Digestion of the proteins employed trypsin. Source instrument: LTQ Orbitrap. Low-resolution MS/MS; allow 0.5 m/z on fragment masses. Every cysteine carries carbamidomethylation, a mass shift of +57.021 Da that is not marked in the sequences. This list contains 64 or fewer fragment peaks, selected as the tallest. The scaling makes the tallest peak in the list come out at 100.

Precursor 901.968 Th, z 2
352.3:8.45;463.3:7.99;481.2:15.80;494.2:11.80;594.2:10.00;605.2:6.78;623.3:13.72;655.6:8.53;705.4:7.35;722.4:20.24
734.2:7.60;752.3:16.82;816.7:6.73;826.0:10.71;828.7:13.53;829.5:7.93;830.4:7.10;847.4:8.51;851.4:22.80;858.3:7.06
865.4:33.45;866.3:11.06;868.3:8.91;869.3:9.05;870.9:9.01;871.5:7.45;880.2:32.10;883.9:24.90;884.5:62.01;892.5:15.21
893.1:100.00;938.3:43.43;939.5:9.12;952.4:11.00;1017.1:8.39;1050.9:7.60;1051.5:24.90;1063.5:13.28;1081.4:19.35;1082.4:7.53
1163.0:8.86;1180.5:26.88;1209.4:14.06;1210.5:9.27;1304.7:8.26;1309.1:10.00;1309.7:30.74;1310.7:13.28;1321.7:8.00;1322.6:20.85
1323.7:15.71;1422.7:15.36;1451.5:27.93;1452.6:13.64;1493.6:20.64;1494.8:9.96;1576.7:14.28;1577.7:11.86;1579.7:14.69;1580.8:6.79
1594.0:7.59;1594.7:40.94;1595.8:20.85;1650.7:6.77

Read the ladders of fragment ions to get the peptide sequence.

Given a precursor m/z of 901.968 and a charge of 2+, the neutral mass equals 1801.921 Da.

y ions read from the C-terminal end; the starting point is water plus a proton (19.018):
y(n) 481.2: +462.2 = unidentified residues
y(n) 594.2: +113.0 = L/I
y(n) 722.4: +128.2 = K/Q
y(n) 851.4: +129.0 = E
y(n) 938.3: +86.9 = S
y(n) 1051.5: +113.2 = L/I
y(n) 1180.5: +129.0 = E
y(n) 1309.7: +129.2 = E
y(n) 1422.7: +113.0 = L/I
y(n) 1493.6: +70.9 = A
y(n) 1594.7: +101.1 = T
Spacing between the final y ion and MH+: 208.2 = a gap, perhaps A + H

The b-ion series, read from the N-terminus, with a start of 1.007 (one proton):
b(n) 494.2: +493.2 = unidentified residues
b(n) 623.3: +129.1 = E
b(n) 752.3: +129.0 = E
b(n) 865.4: +113.1 = L/I
b(n) 952.4: +87.0 = S
b(n) 1081.4: +129.0 = E
b(n) 1209.4: +128.0 = K/Q
b(n) 1322.6: +113.2 = L/I
b(n) 1451.5: +128.9 = E
b(n) 1579.7: +128.2 = K/Q
b(n) 1650.7: +71.0 = A
Delta (MH+ - H2O - last b): 134.2 = unidentified residues

That gives <gap 208.2>TALEELSE(K/Q)LE(K/Q)A<gap 134.2>; these steps do not settle the rest. I and L are not distinguished.

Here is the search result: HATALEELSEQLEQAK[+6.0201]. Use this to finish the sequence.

208.2 Da is HA, whose residues add up to 208.096.
134.2 Da is K[+6.0201], whose residues add up to 134.115.
Peptide mass: 1801.915 Da (calculated).

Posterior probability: 99%
Interpreted peaks: 463.3 (y4-H2O); 481.2 (y4); 494.2 (b5); 594.2 (y5); 605.2 (b6-H2O); 623.3 (b6); 705.4 (y6-NH3); 722.4 (y6); 734.2 (b7-H2O); 752.3 (b7); 826.0 (b15^2+); 847.4 (b8-H2O); 851.4 (y7); 865.4 (b8); 866.3 (b8 13C); 893.1 (p-H2O^2+); 938.3 (y8); 939.5 (y8 13C); 952.4 (b9); 1051.5 (y9); 1063.5 (b10-H2O); 1081.4 (b10); 1082.4 (b10 13C); 1180.5 (y10); 1209.4 (b11); 1210.5 (b11 13C); 1309.7 (y11); 1310.7 (y11 13C); 1322.6 (b12); 1323.7 (b12 13C); 1422.7 (y12); 1451.5 (b13); 1452.6 (b13 13C); 1493.6 (y13); 1576.7 (y14-H2O); 1579.7 (b14); 1580.8 (b14 13C); 1594.7 (y14); 1595.8 (y14 13C); 1650.7 (b15)